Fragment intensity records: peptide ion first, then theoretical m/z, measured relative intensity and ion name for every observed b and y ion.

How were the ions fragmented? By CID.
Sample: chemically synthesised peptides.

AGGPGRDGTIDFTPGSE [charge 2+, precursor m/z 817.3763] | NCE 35
389.167 (0.65) [y4]
490.214 (0.16) [y5]
496.263 (0.02) [b6]
611.290 (0.03) [b7]
623.297 (0.02) [b13 2+]
637.283 (0.03) [y6]
668.311 (0.04) [b8]
671.823 (0.02) [b14 2+]
700.334 (0.03) [b15 2+]
724.836 (0.05) [y14 2+]
743.850 (0.17) [b16 2+]
752.310 (0.08) [y7]
753.347 (0.11) [y15 2+]
769.359 (0.03) [b9]
781.858 (0.03) [y16 2+]
865.394 (0.02) [y8]
882.443 (0.19) [b10]
997.470 (0.10) [b11]
1023.463 (0.02) [y10]
1144.538 (0.26) [b12]
1245.586 (1.00) [b13]

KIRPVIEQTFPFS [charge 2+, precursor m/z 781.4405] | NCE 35
253.118 (0.02) [y2]
350.171 (0.34) [y3]
398.287 (0.05) [b3]
497.239 (0.08) [y4]
533.324 (0.03) [b9 2+]
594.409 (0.03) [b5]
598.287 (0.10) [y5]
606.859 (0.17) [b10 2+]
655.385 (0.10) [b11 2+]
707.493 (0.07) [b6]
726.346 (0.02) [y6]
728.919 (0.39) [b12 2+]
836.535 (0.08) [b7]
855.388 (0.02) [y7]
964.594 (0.08) [b8]
1065.641 (0.09) [b9]
1164.594 (0.05) [y10]
1212.710 (1.00) [b10]
1320.695 (0.02) [y11]

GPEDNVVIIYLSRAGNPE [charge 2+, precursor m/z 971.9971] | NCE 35
359.156 (0.04) [y3]
399.151 (0.08) [b4]
416.178 (0.02) [y4]
487.215 (0.16) [y5]
513.194 (0.03) [b5]
612.262 (0.11) [b6]
643.316 (0.39) [y6]
666.370 (0.04) [y12 2+]
711.331 (0.09) [b7]
728.893 (0.04) [b13 2+]
730.348 (0.57) [y7]
764.412 (0.03) [b14 2+]
792.923 (0.03) [b15 2+]
824.415 (0.22) [b8]
843.432 (0.45) [y8]
849.944 (0.68) [b16 2+]
898.471 (0.11) [b17 2+]
937.499 (0.33) [b9]
943.486 (0.01) [y17 2+]
1006.495 (1.00) [y9]
1100.562 (0.18) [b10]
1119.579 (0.72) [y10]
1213.646 (0.19) [b11]
1232.663 (0.64) [y11]
1300.678 (0.14) [b12]
1331.732 (0.53) [y12]
1430.800 (0.05) [y13]
1456.779 (0.51) [b13]
1527.817 (0.19) [b14]
1544.843 (0.05) [y14]
1584.838 (0.10) [b15]
1659.870 (0.02) [y15]
1698.881 (0.58) [b16]

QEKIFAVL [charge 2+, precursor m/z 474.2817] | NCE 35
231.170 (0.11) [y2]
258.108 (0.02) [b2]
302.207 (0.02) [y3]
359.200 (0.04) [b6 2+]
386.203 (0.18) [b3]
408.734 (1.00) [b7 2+]
410.252 (0.02) [y7 2+]
449.276 (0.04) [y4]
499.287 (0.02) [b4]
646.356 (0.04) [b5]
690.455 (0.05) [y6]
717.393 (0.13) [b6]
816.461 (0.21) [b7]

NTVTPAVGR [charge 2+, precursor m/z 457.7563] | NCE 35
175.119 (0.02) [y1]
216.098 (0.38) [b2]
232.140 (0.05) [y2]
250.153 (0.01) [y5 2+]
315.166 (0.33) [b3]
350.211 (0.01) [y7 2+]
400.735 (0.03) [y8 2+]
416.214 (0.30) [b4]
499.299 (0.48) [y5]
600.346 (1.00) [y6]
683.372 (0.03) [b7]
699.415 (0.68) [y7]